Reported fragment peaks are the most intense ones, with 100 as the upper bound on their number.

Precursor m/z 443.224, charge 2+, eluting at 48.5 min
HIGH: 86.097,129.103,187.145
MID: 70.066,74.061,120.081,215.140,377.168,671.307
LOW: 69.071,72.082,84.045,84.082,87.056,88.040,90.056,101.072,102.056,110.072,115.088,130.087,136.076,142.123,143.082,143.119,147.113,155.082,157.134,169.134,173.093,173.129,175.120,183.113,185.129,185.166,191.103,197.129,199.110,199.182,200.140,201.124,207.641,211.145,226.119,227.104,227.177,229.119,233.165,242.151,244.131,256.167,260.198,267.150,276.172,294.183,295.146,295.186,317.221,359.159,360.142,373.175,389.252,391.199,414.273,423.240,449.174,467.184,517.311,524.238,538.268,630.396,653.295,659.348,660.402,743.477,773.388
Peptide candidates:
1. TIFFKDD (confidence 80%)
Explained peaks:
74.06 a1
84.08 imm K-NH3
86.10 imm L/I
88.04 imm D
120.08 imm F
187.15 a2
197.13 b2-H2O
215.14 b2
244.13 internal-KD
267.15 internal-FF-CO
276.17 internal-FK
295.15 internal-FF
359.16 y3-H2O
360.14 y3-NH3
377.17 y3
391.20 internal-FKD
423.24 internal-FFK
524.24 y4
538.27 internal-FFKD
653.30 y5-H2O
671.31 y5

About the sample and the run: The biological material was derived from Homo sapiens. Sample conditions: strain: HEK293T; material: cells; genotype: overexpression of Flag-tagged human RIPK1; treatment: anti-Flag pull-down of Flag-RIPK1; extract: anti-Flag immunoprecipitate, in-gel tryptic digest. Cleavage enzyme: trypsin. The spectra come from Orbitrap Fusion, and fragmentation was by HCD.